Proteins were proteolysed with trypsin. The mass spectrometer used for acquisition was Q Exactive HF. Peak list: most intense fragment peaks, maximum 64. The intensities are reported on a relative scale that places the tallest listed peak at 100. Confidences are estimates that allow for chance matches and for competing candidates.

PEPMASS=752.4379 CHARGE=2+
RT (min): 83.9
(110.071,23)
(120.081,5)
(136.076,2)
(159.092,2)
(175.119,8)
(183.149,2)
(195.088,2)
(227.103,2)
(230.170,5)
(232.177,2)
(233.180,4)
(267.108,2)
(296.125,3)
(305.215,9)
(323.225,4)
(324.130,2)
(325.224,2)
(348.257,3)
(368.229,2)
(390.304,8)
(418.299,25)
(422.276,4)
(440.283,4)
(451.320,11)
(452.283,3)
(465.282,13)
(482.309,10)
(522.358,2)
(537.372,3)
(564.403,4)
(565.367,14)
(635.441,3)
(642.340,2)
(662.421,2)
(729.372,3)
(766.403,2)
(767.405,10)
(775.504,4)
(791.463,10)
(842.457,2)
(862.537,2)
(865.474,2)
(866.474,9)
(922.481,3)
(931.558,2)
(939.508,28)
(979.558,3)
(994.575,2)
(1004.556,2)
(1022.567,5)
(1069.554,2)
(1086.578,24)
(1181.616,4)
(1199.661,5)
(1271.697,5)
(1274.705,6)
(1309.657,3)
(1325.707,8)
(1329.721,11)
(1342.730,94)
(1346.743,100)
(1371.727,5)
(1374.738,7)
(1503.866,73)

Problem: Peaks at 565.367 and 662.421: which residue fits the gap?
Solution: Observed 97.054, residue mass 97.053, matched to proline (P).

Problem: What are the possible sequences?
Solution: [TMTpro]-LFPLSC[Carbamidomethyl]PPLR - 99%

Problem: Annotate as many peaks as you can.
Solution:
120.081 → immonium F
175.119 → y1
305.215 → tag ion
368.229 → y3-NH3
390.304 → a1
418.299 → b1
465.282 → y4-NH3
482.309 → y4
537.372 → a2
565.367 → b2
642.340 → y5
662.421 → b3
729.372 → y6
775.504 → b4
842.457 → y7
862.537 → b5
922.481 → y8-NH3
939.508 → y8
994.575 → a6
1004.556 → b6-H2O
1022.567 → b6
1069.554 → y9-NH3
1086.578 → y9
1503.866 → p